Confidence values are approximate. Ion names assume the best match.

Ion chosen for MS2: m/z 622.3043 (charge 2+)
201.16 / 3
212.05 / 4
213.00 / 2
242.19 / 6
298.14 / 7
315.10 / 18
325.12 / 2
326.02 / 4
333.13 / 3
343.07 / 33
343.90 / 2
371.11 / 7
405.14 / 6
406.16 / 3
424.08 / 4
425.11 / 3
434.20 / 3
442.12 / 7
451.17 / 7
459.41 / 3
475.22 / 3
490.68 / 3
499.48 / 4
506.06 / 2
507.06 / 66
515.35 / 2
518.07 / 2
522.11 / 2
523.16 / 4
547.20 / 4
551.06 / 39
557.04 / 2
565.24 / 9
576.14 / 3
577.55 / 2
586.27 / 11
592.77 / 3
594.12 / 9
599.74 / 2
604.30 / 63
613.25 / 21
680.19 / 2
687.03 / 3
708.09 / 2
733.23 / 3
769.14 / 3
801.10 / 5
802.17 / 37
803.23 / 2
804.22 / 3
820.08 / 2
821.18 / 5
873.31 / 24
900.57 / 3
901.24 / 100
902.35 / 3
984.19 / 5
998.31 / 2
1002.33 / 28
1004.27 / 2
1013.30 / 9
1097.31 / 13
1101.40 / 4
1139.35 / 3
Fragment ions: 343.07 -> a4; 371.11 -> b4; 424.08 -> b5-H2O; 551.06 -> y9++; 613.25 -> precursor-H2O++; 802.17 -> y6; 803.23 -> y6 M+1; 873.31 -> y7; 1002.33 -> y8; 1097.31 -> b10; 1101.40 -> y9
First choice: AAVEADC[Nethylmaleimide]QALK
Confidence in the match: 0.99
Runners-up: none in contention
PTMs: N-ethylmaleimide on C7
Molecular formula: C52H86N14O19S
Monoisotopic mass: 1242.5914 Da
Backbone bonds with an ion: 5 of 10
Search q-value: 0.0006
Order taken from the database: D6-L10

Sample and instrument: Proteins were proteolysed with trypsin. MS instrument: Orbitrap Fusion Lumos | fragmentation: CID. Fragment tolerance: 0.5 m/z.